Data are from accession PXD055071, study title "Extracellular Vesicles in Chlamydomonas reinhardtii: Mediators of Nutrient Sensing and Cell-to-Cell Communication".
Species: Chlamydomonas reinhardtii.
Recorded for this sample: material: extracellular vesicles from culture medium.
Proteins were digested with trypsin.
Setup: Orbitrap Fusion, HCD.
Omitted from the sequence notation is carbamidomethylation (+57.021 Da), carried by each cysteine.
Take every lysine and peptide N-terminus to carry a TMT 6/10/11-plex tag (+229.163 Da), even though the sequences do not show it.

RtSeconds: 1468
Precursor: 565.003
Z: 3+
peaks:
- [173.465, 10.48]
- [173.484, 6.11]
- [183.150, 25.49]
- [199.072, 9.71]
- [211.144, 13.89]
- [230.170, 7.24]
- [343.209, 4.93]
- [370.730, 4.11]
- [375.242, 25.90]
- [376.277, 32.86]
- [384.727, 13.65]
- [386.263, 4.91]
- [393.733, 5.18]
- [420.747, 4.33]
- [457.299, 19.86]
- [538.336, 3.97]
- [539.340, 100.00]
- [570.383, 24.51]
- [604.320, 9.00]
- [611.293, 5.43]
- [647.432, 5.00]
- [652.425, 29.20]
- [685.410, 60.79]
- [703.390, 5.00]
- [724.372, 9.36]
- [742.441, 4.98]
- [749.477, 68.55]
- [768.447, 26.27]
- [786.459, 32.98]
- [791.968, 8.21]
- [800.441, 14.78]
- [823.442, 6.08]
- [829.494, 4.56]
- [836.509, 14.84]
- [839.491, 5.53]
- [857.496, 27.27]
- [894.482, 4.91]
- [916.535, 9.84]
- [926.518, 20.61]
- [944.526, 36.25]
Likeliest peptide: GVALN[+0.9840]TASPIYK
Match confidence: 99%
PTMs: deamidation on N5 | Formula: C72[13C]8H131N15[15N]2O22 | Monoisotopic mass: 1691.9864 Da | Matched intensity: 81% | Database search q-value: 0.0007 | Measured neutral mass: 1691.987 Da | Order taken from the database: G1-V2
Peak labels:
internal-PI-CO	183.150
internal-PI	211.144
whole tag	230.170
y4++	375.242
y1	376.277
b2	386.263
b3	457.299
y2	539.340
b4	570.383
y3	652.425
b5	685.410
y4	749.477
b6-H2O	768.447
b6	786.459
y5	836.509
b7-H2O	839.491
b7	857.496
a8	916.535
b8-H2O	926.518
b8	944.526